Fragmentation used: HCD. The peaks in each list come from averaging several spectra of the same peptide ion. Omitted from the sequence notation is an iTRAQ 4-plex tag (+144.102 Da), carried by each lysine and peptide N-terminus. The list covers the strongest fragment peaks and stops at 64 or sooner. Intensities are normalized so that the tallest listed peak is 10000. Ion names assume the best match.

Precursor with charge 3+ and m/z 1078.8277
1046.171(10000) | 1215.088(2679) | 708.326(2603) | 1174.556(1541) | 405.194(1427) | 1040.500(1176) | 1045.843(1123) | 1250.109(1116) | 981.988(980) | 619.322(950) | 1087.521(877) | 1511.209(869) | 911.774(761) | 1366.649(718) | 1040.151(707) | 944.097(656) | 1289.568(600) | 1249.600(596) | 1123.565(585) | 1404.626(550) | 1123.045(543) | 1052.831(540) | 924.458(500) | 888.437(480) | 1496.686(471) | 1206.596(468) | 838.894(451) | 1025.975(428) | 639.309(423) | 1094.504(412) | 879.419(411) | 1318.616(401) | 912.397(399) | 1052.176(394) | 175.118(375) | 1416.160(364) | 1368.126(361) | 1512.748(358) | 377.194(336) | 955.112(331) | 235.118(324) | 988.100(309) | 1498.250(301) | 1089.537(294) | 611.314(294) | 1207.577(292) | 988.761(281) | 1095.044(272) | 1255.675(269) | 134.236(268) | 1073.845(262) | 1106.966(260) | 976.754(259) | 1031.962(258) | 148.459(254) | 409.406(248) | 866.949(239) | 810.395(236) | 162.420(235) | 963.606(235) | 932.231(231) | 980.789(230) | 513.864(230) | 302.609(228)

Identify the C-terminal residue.
The residue is arginine (R).

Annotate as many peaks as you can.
{"175.118": "y1 +R", "377.194": "y3 +MA", "619.322": "y5 +LE", "1087.521": "y10", "1174.556": "y11 +S", "1289.568": "y12 +D", "1404.626": "y13 +D", "838.894": "y14^2+ +K", "888.437": "y15^2+ +V", "1094.504": "y19^2+", "1215.088": "y22^2+ +PSG", "944.097": "y25^3+ +PHS[+79.9663]", "405.194": "b2 +EM", "639.309": "b4 +PH", "1123.045": "b18^2+", "879.419": "y15-H2O^2+", "1206.596": "y22-NH3^2+", "1249.600": "y23-H3PO4^2+", "1366.649": "y25-H3PO4^2+", "708.326": "b5-H3PO4", "866.949": "b14-H3PO4^2+", "924.458": "b15-H3PO4^2+", "981.988": "b16-H3PO4^2+", "611.314": "a4", "1046.171": "parent-H3PO4^3+", "235.118": "internal-PH", "1123.565": "b18^2+ isotope", "1250.109": "y23-H3PO4^2+ isotope"}

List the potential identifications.
1. EMPHS[+79.9663]PSGPESVVKDDSPAANDLEMAR	very high, 98%